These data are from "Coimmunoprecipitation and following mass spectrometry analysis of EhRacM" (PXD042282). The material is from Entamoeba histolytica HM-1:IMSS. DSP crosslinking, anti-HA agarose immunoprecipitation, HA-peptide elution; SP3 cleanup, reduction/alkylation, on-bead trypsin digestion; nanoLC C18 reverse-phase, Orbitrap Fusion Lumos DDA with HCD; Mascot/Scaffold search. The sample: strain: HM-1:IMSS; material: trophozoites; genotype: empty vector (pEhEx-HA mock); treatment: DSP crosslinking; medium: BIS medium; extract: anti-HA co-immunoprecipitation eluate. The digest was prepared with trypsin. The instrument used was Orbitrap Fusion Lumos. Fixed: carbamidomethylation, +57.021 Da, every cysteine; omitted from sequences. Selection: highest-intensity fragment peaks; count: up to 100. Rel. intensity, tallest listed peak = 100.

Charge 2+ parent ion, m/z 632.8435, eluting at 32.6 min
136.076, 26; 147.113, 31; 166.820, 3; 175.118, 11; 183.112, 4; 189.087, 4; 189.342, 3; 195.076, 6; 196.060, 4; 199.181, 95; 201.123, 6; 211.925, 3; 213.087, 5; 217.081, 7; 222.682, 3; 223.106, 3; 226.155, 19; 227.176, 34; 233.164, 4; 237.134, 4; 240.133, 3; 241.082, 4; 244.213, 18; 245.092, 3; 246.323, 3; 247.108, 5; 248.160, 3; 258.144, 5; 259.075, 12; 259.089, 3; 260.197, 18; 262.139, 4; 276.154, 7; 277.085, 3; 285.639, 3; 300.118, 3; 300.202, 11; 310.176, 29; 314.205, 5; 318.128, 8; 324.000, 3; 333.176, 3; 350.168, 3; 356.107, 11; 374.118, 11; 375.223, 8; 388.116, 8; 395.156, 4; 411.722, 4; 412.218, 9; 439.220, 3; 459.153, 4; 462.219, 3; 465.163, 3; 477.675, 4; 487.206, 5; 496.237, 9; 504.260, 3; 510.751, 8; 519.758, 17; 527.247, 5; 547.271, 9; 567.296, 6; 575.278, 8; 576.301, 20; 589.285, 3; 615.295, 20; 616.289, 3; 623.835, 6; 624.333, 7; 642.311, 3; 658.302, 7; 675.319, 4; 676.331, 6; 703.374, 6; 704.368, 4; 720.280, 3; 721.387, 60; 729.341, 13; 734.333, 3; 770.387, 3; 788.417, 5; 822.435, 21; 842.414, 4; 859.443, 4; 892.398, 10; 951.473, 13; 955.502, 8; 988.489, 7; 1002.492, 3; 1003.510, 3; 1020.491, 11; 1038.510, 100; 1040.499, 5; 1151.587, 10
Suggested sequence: LLSETPKGEYK
Confidence: 0.99
PTMs: none
Elemental formula: C57H93N13O19
Monoisotopic mass: 1263.6711 Da
Mass error: +1.1 ppm
Matched intensity: 63%
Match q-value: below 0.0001
Protein match: TNase-like domain-containing protein (EHI_005150, C4M0A8)
Protein positions: 466-476
Species: Entamoeba histolytica
Peaks accounted for:
147.11	y1
310.18	y2
439.22	y3
496.24	y4
624.33	y5
721.39	y6
822.44	y7
411.72	y7²⁺
951.47	y8
1038.51	y9
519.76	y9²⁺
1151.59	y10
576.30	y10²⁺
227.18	b2
314.21	b3
955.50	b9
703.37	y6-H2O
704.37	y6-NH3
1020.49	y9-H2O
510.75	y9-H2O²⁺
567.30	y10-H2O²⁺
199.18	a2
623.84	p-H2O²⁺
183.11	int(LS-H2O)
189.09	int(SE-CO)
201.12	int(LS)
217.08	int(SE)
226.16	int(PK)
300.12	int(SET-H2O)
318.13	int(SET)
412.22	int(PKGE)
575.28	int(PKGEY)
136.08	immonium Y
Likely co-fragmented peptide: EM[+15.9949]EALQGDVEK/2 at m/z 632.79, with y2 276.15, b2 277.09, y3 375.22, y5 547.27, y7 788.42, y9 988.49